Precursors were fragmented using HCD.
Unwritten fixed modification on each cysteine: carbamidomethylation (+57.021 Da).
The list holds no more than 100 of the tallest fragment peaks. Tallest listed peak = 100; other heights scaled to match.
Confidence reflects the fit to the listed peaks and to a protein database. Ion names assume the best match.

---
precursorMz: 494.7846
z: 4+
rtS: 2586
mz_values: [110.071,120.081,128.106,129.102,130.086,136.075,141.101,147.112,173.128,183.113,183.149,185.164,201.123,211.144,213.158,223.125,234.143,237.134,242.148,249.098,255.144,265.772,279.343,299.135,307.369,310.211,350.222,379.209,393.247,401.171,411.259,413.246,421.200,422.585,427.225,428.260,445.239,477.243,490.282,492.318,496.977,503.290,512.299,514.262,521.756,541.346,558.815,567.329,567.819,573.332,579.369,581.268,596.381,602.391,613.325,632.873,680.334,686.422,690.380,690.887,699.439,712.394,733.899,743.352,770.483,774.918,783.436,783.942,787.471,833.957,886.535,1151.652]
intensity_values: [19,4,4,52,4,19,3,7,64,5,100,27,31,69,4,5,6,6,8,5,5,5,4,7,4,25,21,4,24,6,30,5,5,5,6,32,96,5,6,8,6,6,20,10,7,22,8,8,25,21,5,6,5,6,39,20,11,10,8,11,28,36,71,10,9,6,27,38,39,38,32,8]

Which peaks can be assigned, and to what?
147.112 [y1], 234.143 [y2], 445.239 [y4], 223.125 [y4++], 573.332 [y5], 686.422 [y6], 787.471 [y7], 886.535 [y8], 512.299 [y9++], 1151.652 [y10], 632.873 [y11++], 690.380 [y12++], 733.899 [y13++], 783.436 [y14++], 833.957 [y15++], 211.144 [b2], 310.211 [b3], 411.259 [b4], 712.394 [b7], 129.102 [y1-H2O], 130.086 [y1-NH3], 427.225 [y4-H2O], 503.290 [y9-H2O++], 567.329 [y10-H2O++], 567.819 [y10-NH3++], 774.918 [y14-NH3++], 393.247 [b4-H2O], 492.318 [b5-H2O], 183.149 [a2], 490.282 [p-H2O++++], 173.128 [internal-VT-CO], 183.113 [internal-VT-H2O], 185.164 [internal-LV-CO], 201.123 [internal-VT], 213.158 [internal-LV], 237.134 [internal-HV], 242.148 [internal-LQ], 299.135 [internal-PNS], 379.209 [internal-LQH], 110.071 [Imm-H], 690.887 [y12++ 13C], 783.942 [y14++ 13C]

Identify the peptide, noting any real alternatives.
PLVTVSDLQHVTLKPNSK
Match probability: 0.99

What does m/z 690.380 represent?
Peak at m/z 690.380, assigned y12++: the last 12 residues (DLQHVTLKPNSK), charge 2+.

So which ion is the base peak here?
mz=183.149; ion=a2; description=the first 2 residues (PL), charge 1+, minus CO